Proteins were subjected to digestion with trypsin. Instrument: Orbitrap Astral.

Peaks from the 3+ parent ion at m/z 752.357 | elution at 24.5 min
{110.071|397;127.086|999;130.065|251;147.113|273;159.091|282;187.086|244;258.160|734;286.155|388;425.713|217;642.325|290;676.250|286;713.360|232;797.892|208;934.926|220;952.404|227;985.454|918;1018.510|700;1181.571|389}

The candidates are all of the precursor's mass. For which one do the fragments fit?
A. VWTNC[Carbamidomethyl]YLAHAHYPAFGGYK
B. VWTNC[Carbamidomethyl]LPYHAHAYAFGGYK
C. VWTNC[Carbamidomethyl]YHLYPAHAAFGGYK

Select C (VWTNC[Carbamidomethyl]YHLYPAHAAFGGYK).

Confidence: confident, 99%
Fragment assignments: 985.454 y17^2+; 258.160 a2; 1018.510 y10; 110.071 imm(H); 1181.571 y11; 286.155 b2; 642.325 y6; 159.091 imm(W); 147.113 y1; 713.360 y7; 934.926 y16^2+; 425.713 y8^2+; 797.892 y14^2+